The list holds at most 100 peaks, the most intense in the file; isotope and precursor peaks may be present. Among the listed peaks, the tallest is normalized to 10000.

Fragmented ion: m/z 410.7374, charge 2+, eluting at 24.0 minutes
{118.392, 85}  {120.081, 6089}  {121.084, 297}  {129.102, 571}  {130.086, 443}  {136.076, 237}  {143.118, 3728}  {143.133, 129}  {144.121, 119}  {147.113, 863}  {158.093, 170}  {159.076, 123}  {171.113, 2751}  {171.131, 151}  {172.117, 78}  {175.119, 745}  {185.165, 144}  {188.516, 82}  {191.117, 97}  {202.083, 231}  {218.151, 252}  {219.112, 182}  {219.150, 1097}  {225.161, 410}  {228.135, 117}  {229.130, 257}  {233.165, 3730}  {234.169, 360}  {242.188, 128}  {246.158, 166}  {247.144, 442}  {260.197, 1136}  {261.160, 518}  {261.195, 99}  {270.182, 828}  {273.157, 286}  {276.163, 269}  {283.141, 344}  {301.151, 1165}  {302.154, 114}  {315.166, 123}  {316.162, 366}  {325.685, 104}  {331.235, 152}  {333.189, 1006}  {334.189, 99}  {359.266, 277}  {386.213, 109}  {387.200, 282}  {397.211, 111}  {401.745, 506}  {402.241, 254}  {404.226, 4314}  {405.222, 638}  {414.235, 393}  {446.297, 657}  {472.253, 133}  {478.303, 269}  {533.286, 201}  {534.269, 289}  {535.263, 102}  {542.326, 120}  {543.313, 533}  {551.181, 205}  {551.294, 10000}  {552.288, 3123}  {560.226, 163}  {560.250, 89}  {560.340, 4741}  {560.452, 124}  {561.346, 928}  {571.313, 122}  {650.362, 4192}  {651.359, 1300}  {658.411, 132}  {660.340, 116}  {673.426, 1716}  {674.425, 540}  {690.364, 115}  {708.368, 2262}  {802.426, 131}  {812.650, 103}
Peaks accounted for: 120.08 [Imm-F], 121.08 [Imm-F M+1], 143.12 [a2], 144.12 [a2 M+1], 158.09 [y1-NH3], 159.08 [internal AS], 171.11 [b2], 172.12 [b2 M+1], 175.12 [y1], 191.12 [internal FA-CO], 219.11 [internal FA], 219.15 [internal VF-CO], 229.13 [y2-NH3], 242.19 [a3], 246.16 [y2], 247.14 [internal VF], 270.18 [b3], 316.16 [y3-NH3], 325.69 [y6^2], 333.19 [y3], 334.19 [y3 M+1], 386.21 [y4-H2O], 387.20 [y4-NH3], 404.23 [y4], 533.29 [y5-H2O], 534.27 [y5-NH3], 551.29 [y5], 650.36 [y6], 651.36 [y6 M+1]
Ranked matches:
* GLVFASAR - 99%
Calculated mass: 819.4603 Da
Mass error: -0.0 ppm
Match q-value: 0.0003
Protein match: OmpA/MotB domain protein (Celly_3258, F0RF59)
Protein positions: 164-171
Protein's organism: Cellulophaga lytica

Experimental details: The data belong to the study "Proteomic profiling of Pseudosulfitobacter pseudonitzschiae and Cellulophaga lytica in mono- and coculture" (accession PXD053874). Species listed for the study: Cellulophaga lytica and Pseudosulfitobacter pseudonitzschiae. Sample conditions: material: cells from agar colonies; medium: RMAR agar (1.2% agar). Digestion enzyme: trypsin. MS2 spectra: HCD, acquired on Orbitrap Exploris 480.